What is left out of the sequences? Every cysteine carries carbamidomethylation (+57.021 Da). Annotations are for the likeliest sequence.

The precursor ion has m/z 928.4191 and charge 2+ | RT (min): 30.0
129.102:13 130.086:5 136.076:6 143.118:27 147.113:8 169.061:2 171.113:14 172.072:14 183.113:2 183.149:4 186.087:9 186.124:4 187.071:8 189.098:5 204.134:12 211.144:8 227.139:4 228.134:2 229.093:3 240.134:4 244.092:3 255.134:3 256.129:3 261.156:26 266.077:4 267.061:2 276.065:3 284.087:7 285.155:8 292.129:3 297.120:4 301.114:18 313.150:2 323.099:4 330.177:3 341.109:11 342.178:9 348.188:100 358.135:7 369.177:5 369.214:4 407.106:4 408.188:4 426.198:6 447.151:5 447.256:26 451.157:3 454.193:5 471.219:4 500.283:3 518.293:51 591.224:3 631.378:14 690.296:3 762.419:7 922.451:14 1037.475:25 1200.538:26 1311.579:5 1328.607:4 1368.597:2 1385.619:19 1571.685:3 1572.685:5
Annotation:
| m/z | ion |
|---|---|
| 348.188 | y4 |
| 518.293 | y6 |
| 143.118 | a2 |
| 447.256 | y5 |
| 1200.538 | y11 |
| 261.156 | y3 |
| 1037.475 | y10 |
| 1385.619 | y13 |
| 301.114 | int(NGE) |
| 172.072 | int(NG) |
| 171.113 | b2 |
| 631.378 | y7 |
| 922.451 | y9 |
| 129.102 | y1-18 |
| 204.134 | y2 |
| 342.178 | b4 |
| 186.087 | int(GQ) |
| 187.071 | int(GE) |
| 147.113 | y1 |
| 285.155 | b3 |
| 762.419 | y8 |
| 358.135 | int(NGEG) |
| 136.076 | immonium Y |
| 454.193 | b5-17 |
| 1311.579 | y12-17 |
| 1572.685 | y15 iso1 |
| 130.086 | y1-17 |
| 186.124 | y2-18 |
| 407.106 | int(DCM) |
| 1328.607 | y12 |
| 471.219 | b5 |
| 244.092 | int(GEG) |
| 1571.685 | y15 |
| 292.129 | int(QY) |
| 276.065 | int(DC) |
| 330.177 | y4-18 |
| 500.283 | y6-18 |
| 169.061 | int(GE-18) |
| 1368.597 | y13-17 |
| 228.134 | int(IN) |
Assignment: GINGEGQYDCMIAVSGGK, probability 99%
Modifications: only the fixed ones
Formula: C76H122N22O28S2
Calculated monoisotopic mass: 1854.8240 Da
Error: -0.2 ppm
Share of listed intensity explained: 83%
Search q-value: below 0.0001
Species: Aliivibrio salmonicida
Precursor neutral mass: 1854.824 Da

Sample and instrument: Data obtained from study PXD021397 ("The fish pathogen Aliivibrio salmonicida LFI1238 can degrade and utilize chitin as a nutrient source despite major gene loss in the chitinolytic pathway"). The sample is from Aliivibrio salmonicida LFI1238. Sample details: strain: LFI1238; medium: minimal medium with 1% beta-chitin as sole carbon source; time: mid-exponential phase. Digested with trypsin. Instrument: Q Exactive, HCD.